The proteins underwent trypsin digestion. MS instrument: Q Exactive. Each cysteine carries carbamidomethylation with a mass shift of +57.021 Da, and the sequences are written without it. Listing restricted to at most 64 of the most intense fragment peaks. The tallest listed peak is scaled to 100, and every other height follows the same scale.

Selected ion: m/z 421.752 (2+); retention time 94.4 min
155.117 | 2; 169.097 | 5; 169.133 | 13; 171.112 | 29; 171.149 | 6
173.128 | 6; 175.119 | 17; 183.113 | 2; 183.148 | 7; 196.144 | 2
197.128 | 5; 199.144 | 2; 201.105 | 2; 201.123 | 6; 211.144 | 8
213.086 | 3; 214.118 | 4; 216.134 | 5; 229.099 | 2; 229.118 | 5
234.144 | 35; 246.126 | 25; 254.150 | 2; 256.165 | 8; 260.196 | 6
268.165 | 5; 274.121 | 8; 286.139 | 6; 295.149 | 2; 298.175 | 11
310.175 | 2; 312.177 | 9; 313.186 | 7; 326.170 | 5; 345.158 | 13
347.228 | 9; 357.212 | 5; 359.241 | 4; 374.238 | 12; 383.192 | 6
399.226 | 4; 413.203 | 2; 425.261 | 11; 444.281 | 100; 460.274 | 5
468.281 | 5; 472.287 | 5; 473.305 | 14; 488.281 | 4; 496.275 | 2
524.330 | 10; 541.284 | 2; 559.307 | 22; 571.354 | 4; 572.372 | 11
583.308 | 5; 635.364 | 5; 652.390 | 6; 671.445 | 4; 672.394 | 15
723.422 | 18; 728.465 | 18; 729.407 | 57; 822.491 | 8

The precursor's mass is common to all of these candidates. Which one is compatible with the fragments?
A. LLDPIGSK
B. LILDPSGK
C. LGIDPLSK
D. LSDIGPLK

C - LGIDPLSK.

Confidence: 0.99
Fragment matches: [(171.112, "b2"), (173.128, "LS-CO internal"), (183.113, "LS-H2O internal"), (183.148, "PL-CO internal"), (201.123, "LS internal"), (211.144, "PL internal"), (213.086, "DP internal"), (216.134, "y2-H2O"), (229.118, "ID internal"), (234.144, "y2"), (286.139, "GID internal"), (298.175, "PLS internal"), (326.170, "IDP internal"), (347.228, "y3"), (383.192, "GIDP internal"), (399.226, "b4"), (413.203, "DPLS internal"), (444.281, "y4"), (468.281, "a5"), (496.275, "b5"), (559.307, "y5"), (672.394, "y6"), (729.407, "y7")]
Probable co-eluting peptide: IGVVVNLK [z=2] - y2 260.196, y3 374.238, y4 473.305, y5 572.372, y6 671.445, y7 728.465